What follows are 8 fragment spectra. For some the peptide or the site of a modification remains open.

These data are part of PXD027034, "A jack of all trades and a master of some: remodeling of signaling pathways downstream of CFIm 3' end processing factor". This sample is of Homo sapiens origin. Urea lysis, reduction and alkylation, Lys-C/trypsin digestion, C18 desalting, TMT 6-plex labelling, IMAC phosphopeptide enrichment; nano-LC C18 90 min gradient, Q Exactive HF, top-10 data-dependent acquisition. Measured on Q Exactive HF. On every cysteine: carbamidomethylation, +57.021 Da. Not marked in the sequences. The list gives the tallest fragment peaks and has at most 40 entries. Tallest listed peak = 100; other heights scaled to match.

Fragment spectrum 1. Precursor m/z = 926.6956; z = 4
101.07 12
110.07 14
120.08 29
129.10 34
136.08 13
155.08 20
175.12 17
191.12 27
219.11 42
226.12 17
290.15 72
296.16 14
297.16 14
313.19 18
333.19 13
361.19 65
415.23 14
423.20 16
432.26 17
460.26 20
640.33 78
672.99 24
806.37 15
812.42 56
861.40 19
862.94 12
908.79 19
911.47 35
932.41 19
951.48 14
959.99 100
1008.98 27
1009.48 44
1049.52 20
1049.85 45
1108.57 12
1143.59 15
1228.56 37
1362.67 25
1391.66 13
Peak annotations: nothing assigned
Match: none found

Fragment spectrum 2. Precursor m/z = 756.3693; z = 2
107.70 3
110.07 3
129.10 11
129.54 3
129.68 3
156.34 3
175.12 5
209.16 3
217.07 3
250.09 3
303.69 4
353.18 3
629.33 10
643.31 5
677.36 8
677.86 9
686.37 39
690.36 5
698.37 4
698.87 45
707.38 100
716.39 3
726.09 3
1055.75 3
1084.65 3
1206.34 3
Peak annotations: nothing assigned
Match: not identified

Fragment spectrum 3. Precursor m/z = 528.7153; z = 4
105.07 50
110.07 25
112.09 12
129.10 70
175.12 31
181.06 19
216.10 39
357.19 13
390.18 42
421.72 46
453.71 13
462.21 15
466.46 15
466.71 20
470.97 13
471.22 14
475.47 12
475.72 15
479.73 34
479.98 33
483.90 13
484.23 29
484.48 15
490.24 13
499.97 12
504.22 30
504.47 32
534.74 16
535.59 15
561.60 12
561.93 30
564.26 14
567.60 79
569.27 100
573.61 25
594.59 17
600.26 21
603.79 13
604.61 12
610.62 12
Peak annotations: nothing assigned
Match: unassigned

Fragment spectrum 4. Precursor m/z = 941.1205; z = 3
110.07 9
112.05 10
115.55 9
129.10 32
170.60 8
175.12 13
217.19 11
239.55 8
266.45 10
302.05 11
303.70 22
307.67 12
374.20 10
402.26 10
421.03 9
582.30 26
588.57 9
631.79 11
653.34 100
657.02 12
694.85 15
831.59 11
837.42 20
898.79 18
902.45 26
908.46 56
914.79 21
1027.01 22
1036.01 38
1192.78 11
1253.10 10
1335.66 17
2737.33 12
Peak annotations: nothing assigned
Match: no reliable match

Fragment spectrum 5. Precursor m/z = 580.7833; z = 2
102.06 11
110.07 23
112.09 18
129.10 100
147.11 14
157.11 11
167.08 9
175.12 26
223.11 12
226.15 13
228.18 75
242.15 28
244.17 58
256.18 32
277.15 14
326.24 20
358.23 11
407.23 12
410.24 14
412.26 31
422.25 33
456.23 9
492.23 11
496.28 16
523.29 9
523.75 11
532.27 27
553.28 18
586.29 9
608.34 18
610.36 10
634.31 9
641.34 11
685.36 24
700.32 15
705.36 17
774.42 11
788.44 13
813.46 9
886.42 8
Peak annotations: nothing assigned
Match: unknown

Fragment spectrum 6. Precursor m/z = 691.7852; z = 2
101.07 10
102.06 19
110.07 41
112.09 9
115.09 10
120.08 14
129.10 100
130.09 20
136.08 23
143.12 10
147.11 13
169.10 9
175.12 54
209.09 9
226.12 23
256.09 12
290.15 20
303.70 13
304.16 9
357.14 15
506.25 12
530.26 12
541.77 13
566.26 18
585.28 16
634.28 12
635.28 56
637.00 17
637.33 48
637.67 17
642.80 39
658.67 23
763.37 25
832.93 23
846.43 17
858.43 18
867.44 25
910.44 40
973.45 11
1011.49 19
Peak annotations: nothing assigned
Match: no peptide assigned

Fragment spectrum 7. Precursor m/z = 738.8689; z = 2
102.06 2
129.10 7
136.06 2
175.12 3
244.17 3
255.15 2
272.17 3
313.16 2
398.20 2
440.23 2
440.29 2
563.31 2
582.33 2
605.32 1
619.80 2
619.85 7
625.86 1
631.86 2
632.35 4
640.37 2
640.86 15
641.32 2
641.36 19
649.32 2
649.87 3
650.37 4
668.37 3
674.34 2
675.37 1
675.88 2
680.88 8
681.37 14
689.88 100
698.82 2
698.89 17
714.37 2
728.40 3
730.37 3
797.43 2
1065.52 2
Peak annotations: nothing assigned
Match: unidentified

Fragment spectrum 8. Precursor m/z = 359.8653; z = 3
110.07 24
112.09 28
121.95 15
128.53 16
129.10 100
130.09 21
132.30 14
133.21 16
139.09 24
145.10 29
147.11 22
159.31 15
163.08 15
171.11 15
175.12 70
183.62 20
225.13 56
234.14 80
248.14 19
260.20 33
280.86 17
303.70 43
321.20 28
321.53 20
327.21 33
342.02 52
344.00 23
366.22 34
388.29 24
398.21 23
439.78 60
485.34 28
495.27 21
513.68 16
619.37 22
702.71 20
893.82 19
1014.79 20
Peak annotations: 112.09 -> imm R-NH3, 129.10 -> y1-H2O, 130.09 -> y1-NH3, 145.10 -> a2, 147.11 -> y1, 248.14 -> b5-H3PO4^2, 260.20 -> y2, 327.21 -> precursor-H3PO4^3, 388.29 -> y3, 398.21 -> b4-H3PO4, 439.78 -> y8-H3PO4^2, 485.34 -> y4, 495.27 -> b5-H3PO4
Match: TARS[Phospho]PPKLK [0.95]